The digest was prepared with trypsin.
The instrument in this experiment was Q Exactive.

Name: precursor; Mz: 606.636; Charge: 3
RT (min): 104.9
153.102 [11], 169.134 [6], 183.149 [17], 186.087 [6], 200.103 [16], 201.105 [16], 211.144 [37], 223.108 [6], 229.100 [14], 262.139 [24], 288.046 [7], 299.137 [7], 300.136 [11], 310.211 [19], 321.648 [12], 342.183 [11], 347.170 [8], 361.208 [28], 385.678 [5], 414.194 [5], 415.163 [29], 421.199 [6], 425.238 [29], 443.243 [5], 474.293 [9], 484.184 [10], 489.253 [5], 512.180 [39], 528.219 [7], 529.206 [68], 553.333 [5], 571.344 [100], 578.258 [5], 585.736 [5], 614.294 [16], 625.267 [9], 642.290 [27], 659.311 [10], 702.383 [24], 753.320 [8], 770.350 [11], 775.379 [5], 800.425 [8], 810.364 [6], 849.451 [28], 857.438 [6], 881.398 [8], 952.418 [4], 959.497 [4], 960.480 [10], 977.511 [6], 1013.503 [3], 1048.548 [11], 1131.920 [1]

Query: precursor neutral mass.
The neutral mass is 1816.886 Da, from (m/z − 1.00728) × 3.

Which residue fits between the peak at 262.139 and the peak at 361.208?
Observed 99.069, residue mass 99.068, matched to valine (V).

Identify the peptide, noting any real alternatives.
PMADNLQAQFMPLVDK, confident, 99%

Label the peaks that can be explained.
262.139,y(2)
361.208,y(3)
474.293,y(4)
571.344,y(5)
702.383,y(6)
849.451,y(7)
977.511,y(8)
1048.548,y(9)
229.100,b(2)
300.136,b(3)
415.163,b(4)
529.206,b(5)
642.290,b(6)
770.350,b(7)
553.333,y(5)-H2O
959.497,y(8)-H2O
960.480,y(8)-NH3
512.180,b(5)-NH3
625.267,b(6)-NH3
753.320,b(7)-NH3
952.418,b(9)-NH3
201.105,a(2)
614.294,a(6)
183.149,int(PL-CO)
200.103,int(QA)
211.144,int(PL)
310.211,int(PLV)
342.183,int(MPL)
347.170,int(AQF)
414.194,int(ADNL)
425.238,int(PLVD)
489.253,int(FMPL)

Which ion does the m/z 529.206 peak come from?
Identity of m/z 529.206: b(5) - the first 5 residues (PMADN), charge 1+.

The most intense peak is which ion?
It is y(5) at m/z 571.344: the last 5 residues (PLVDK), charge 1+.

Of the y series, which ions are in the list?
y2, y3, y4, y5, y6, y7, y8 and y9.